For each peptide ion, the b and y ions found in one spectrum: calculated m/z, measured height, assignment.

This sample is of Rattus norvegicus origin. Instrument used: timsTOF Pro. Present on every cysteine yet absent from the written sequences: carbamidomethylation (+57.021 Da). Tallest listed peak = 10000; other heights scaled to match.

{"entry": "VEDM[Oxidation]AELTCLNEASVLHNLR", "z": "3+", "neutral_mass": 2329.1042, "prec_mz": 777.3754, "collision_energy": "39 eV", "mz_values": [344.145, 713.367, 763.891, 909.526, 1038.569, 1051.504, 1065.423, 1152.612], "intensity_values": [7727, 10000, 5795, 6478, 7044, 8294, 6706, 5570], "annotation": ["b(3)", "y(12)++", "y(13)++", "y(8)", "y(9)", "y(18)++", "b(9)", "y(10)"]}

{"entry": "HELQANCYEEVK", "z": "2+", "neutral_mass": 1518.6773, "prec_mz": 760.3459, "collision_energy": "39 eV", "mz_values": [246.181, 267.109, 375.224, 380.193, 504.266, 508.251, 579.289, 667.330, 693.331, 827.360, 853.362, 941.403, 1012.440, 1016.425, 1140.499, 1145.468, 1253.583, 1274.511, 1373.579, 1382.626], "intensity_values": [3281, 10000, 3787, 5029, 2952, 7241, 5303, 1748, 5127, 1844, 2213, 3669, 3049, 3630, 3979, 175, 1417, 932, 1068, 2369], "annotation": ["y(2)", "b(2)", "y(3)", "b(3)", "y(4)", "b(4)", "b(5)", "y(5)", "b(6)", "y(6)", "b(7)", "y(7)", "y(8)", "b(8)", "y(9)", "b(9)", "y(10)", "b(10)", "b(11)", "y(11)"]}

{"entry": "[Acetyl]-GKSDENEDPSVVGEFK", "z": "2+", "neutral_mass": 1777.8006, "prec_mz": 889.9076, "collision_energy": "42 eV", "mz_values": [228.134, 294.181, 315.166, 423.224, 430.193, 480.245, 559.236, 579.314, 673.279, 678.382, 765.414, 802.321, 862.467, 917.348, 977.494, 1101.433, 1106.536, 1200.501, 1220.579, 1299.570, 1349.622, 1485.634, 1551.681], "intensity_values": [6782, 2448, 7554, 3777, 1328, 8950, 3496, 7974, 6992, 2866, 4824, 3286, 10000, 6646, 5942, 4126, 6016, 4197, 4197, 1818, 4055, 1469, 3076], "annotation": ["b(2)", "y(2)", "b(3)", "y(3)", "b(4)", "y(4)", "b(5)", "y(5)", "b(6)", "y(6)", "y(7)", "b(7)", "y(8)", "b(8)", "y(9)", "b(10)", "y(10)", "b(11)", "y(11)", "b(12)", "y(12)", "b(14)", "y(14)"]}

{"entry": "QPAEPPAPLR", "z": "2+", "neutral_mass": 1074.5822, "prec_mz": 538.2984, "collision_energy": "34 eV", "mz_values": [288.203, 385.256, 456.293, 553.346, 650.398, 779.441, 850.478, 947.531], "intensity_values": [2832, 2151, 4050, 6704, 10000, 3979, 4194, 2866], "annotation": ["y(2)", "y(3)", "y(4)", "y(5)", "y(6)", "y(7)", "y(8)", "y(9)"]}

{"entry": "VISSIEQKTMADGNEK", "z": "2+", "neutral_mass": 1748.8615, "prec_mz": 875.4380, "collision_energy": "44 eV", "mz_values": [300.192, 387.224, 500.308, 629.350, 757.409, 986.552, 993.467, 1121.526, 1250.568, 1363.652, 1450.684, 1537.716], "intensity_values": [6724, 7759, 5088, 5171, 2413, 1897, 10000, 5259, 4312, 1897, 1035, 862], "annotation": ["b(3)", "b(4)", "b(5)", "b(6)", "b(7)", "b(9)", "y(9)", "y(10)", "y(11)", "y(12)", "y(13)", "y(14)"]}

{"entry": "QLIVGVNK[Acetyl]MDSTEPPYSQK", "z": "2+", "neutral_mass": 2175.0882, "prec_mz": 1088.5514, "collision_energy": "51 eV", "mz_values": [242.150, 275.171, 355.234, 362.203, 454.302, 511.324, 525.267, 610.392, 622.320, 719.372, 724.435, 848.415, 894.541, 949.463, 1025.581, 1036.495, 1140.608, 1151.521, 1227.640, 1282.562, 1452.667, 1457.730, 1554.783, 1566.710, 1651.836, 1665.779], "intensity_values": [5000, 8267, 7227, 4604, 6187, 5146, 3367, 3020, 3862, 10000, 2573, 5000, 4456, 3516, 2030, 1832, 2426, 2773, 495, 3367, 2476, 3218, 2030, 941, 1931, 2426], "annotation": ["b(2)", "y(2)", "b(3)", "y(3)", "b(4)", "b(5)", "y(4)", "b(6)", "y(5)", "y(6)", "b(7)", "y(7)", "b(8)", "y(8)", "b(9)", "y(9)", "b(10)", "y(10)", "b(11)", "y(11)", "y(12)", "b(13)", "b(14)", "y(13)", "b(15)", "y(14)"]}

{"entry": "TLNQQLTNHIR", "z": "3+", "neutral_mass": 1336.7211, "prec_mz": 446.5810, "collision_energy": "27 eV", "mz_values": [288.203, 320.680, 329.182, 377.222, 425.262, 505.281, 539.305, 562.302, 585.299, 640.353, 753.437, 881.495, 1009.554], "intensity_values": [6196, 3696, 2771, 1793, 9565, 4348, 5220, 5542, 2554, 10000, 5161, 5488, 2065], "annotation": ["y(2)", "y(5)++", "b(3)", "y(6)++", "y(3)", "y(8)++", "y(4)", "y(9)++", "b(5)", "y(5)", "y(6)", "y(7)", "y(8)"]}

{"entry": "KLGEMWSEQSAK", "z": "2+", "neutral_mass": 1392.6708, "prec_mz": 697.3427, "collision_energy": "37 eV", "mz_values": [305.182, 433.241, 559.291, 649.315, 745.370, 835.394, 961.445, 966.435, 1089.503, 1095.478, 1152.499, 1265.583], "intensity_values": [5000, 5928, 4358, 10000, 2644, 3501, 4358, 5073, 2500, 3428, 2142, 3857], "annotation": ["y(3)", "y(4)", "b(5)", "y(6)", "b(6)", "y(7)", "b(8)", "y(8)", "b(9)", "y(9)", "y(10)", "y(11)"]}

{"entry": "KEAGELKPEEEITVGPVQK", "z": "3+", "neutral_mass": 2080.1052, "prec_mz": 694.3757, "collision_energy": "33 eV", "mz_values": [275.171, 471.293, 515.246, 528.314, 556.285, 627.382, 628.330, 663.351, 677.348, 727.398, 728.430, 756.425, 777.406, 841.514, 854.444, 968.007, 977.012, 1099.599, 1240.606, 1325.695], "intensity_values": [8120, 8613, 5249, 5645, 1980, 3069, 3960, 10000, 9507, 6138, 4456, 3762, 7227, 1089, 6138, 1089, 6733, 4060, 1089, 2178], "annotation": ["y(2)", "y(4)", "b(5)", "y(5)", "b(10)++", "y(6)", "b(6)", "y(12)++", "b(12)++", "y(13)++", "y(7)", "b(7)", "b(14)++", "y(8)", "b(16)++", "b(18)++", "y(18)++", "y(10)", "b(11)", "y(12)"]}